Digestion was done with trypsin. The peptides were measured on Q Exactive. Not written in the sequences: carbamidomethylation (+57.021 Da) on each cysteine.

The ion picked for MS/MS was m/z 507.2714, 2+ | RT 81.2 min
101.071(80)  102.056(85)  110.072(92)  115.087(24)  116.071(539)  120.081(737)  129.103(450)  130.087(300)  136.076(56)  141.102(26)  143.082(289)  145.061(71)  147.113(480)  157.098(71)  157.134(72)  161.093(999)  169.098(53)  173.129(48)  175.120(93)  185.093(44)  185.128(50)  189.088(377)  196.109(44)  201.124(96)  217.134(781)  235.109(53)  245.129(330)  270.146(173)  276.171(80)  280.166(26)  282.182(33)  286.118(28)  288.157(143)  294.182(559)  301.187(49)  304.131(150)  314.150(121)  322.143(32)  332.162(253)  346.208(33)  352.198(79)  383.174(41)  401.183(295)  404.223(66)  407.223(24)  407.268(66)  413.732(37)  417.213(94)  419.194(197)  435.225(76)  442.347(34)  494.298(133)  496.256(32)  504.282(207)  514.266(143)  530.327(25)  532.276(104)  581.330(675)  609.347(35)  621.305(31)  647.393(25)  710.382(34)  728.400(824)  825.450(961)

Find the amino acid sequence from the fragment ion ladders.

The precursor m/z of 507.2714 at charge 2+ translates to a neutral mass of 1012.528 Da.

y ions, from the C-terminus, starting at water plus a proton (19.018):
y1 147.113: +128.095 = K
y2 294.182: +147.069 = F
y3 407.268: +113.086 = L/I
y4 494.298: +87.030 = S
y5 581.330: +87.032 = S
y6 728.400: +147.070 = F
y7 825.450: +97.050 = P
Between the last y ion and the whole peptide (MH+): 188.09 = possibly S + T (order not shown)

So far the sequence reads <gap 188.09>PFSSLFK, with masses in place of the unread parts. Mass does not tell L from I, so L stands for either.

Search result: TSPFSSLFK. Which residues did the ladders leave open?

The gap of 188.09 is TS, calculated 188.080.
Whole peptide: calculated 1012.523 Da, measured 1012.528.

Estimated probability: 99%
Explained peaks: 161.093 a2, 825.450 y7, 728.400 y6, 217.134 internal-PF-CO, 120.081 immonium F, 581.330 y5, 294.182 y2, 147.113 y1, 129.103 y1-H2O, 189.088 b2, 245.129 internal-PF, 130.087 y1-NH3, 332.162 internal-SPF, 419.194 internal-SPFS, 270.146 internal-SSL-H2O, 304.131 internal-FSS-H2O, 288.157 internal-SSL, 494.298 y4, 314.150 internal-SPF-H2O, 532.276 internal-PFSSL, 201.124 internal-SL, 276.171 y2-H2O, 435.225 internal-FSSL, 157.098 internal-SP-CO, 404.223 y7-H2O++, 407.268 y3, 235.109 internal-FS, 173.129 internal-SL-CO, 185.093 internal-SP, 322.143 internal-FSS